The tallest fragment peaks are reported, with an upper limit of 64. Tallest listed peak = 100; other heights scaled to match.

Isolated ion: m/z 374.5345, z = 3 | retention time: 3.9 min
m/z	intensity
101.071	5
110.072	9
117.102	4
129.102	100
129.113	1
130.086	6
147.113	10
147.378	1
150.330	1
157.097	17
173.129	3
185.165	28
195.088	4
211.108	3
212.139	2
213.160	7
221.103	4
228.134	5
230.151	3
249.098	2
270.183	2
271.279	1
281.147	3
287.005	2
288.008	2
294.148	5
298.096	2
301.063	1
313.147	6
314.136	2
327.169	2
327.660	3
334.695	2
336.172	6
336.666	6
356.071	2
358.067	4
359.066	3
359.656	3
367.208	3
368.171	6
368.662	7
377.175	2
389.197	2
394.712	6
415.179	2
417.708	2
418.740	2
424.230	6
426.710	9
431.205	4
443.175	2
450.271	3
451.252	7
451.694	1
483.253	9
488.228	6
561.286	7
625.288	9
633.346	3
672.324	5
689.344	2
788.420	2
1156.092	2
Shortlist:
#1 GVIVQHGHM(+15.99)K | 99%
Chemical formula: C48H80N16O13S
Calculated monoisotopic mass: 1120.5811 Da
Precursor error: +0.5 ppm
Intensity explained: 76%
Protein match: Alpha-2-macroglobulin (LOC106580921, A0A1S3NRT6)
Position in protein: 517-526
Species: Salmo salar
Precursor neutral mass: 1120.582 Da
Order not fixed by the main ion series: G1-V2
Ions assigned:
ion	m/z
y1 +K	147.113
y2 +M(+15.99)	294.148
y3 +H	431.205
y4 +G	488.228
y5 +H	625.288
y5++	313.147
y6++ +Q	377.175
y7++ +V	426.710
y8++ +I	483.253
b2 +GV	157.097
b3 +I	270.183
y1-NH3	130.086
y2-CH4SO	230.151
y3-CH4SO	367.208
y4-CH4SO	424.230
y5-CH4SO	561.286
y5-CH4SO++	281.147
y6-CH4SO	689.344
y6-NH3++	368.662
y7-CH4SO	788.420
y7-CH4SO++	394.712
y8-CH4SO++	451.252
a2	129.102
int VI-CO	185.165
int HG	195.088
int VI	213.160
int VQ	228.134
Imm-Q	101.071
Imm-H	110.072

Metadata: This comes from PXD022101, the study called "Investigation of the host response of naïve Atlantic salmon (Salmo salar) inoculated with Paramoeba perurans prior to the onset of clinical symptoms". The sample was sourced from Salmo salar. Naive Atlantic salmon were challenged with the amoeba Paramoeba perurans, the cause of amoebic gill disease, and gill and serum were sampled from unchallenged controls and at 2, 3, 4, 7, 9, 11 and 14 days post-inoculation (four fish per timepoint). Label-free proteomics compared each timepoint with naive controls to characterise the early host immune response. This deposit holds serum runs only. Experimental condition: material: blood serum. The sample was digested using trypsin. Fragmentation was carried out by HCD, with Q Exactive as the instrument.